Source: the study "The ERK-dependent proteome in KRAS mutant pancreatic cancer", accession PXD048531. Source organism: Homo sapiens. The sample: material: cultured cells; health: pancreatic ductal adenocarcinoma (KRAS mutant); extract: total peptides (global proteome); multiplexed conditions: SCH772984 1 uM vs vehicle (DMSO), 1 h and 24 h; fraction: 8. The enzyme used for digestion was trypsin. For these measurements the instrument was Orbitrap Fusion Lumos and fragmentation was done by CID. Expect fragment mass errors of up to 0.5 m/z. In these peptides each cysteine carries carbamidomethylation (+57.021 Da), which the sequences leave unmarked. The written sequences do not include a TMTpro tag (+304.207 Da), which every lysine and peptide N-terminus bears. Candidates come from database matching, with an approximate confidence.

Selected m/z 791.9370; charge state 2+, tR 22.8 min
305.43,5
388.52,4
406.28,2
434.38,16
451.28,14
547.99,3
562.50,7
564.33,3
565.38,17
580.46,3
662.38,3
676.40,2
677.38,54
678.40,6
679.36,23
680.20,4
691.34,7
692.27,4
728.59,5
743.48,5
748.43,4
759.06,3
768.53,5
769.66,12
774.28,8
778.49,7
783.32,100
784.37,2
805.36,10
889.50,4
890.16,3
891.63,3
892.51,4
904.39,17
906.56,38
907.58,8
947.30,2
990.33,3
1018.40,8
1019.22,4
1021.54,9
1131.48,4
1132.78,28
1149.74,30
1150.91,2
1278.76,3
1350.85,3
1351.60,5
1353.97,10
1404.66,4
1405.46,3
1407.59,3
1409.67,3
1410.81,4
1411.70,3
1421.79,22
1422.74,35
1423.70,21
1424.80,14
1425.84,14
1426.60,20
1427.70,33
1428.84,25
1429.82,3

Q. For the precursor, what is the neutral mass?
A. The m/z less the proton mass (1.00728), all multiplied by 2, is 1581.859 Da.

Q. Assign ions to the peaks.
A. 406.28 [a1], 434.38 [b1 or y1-17], 451.28 [y1], 565.38 [y2], 662.38 [y3-17], 677.38 [b3], 678.40 [b3 13C], 679.36 [y3], 680.20 [y3 13C], 778.49 [y4], 783.32 [precursor-18^2+], 805.36 [b4], 889.50 [y5-17], 904.39 [b5], 906.56 [y5], 907.58 [y5 13C], 1018.40 [b6], 1019.22 [b6 13C], 1021.54 [y6], 1149.74 [y7], 1150.91 [y7 13C]

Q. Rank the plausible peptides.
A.
#1 EQDQVNNK [99%]

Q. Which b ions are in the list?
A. b3, b4, b5 and b6.

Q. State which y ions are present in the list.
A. y1, y2, y3, y4, y5, y6 and y7.

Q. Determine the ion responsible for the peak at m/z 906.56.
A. The peak at m/z 906.56 is the ion y5, which here means the last 5 residues (QVNNK), charge 1+.

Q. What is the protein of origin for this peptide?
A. Antigen peptide transporter 2 (TAP2, Q03519), residues 128 to 135.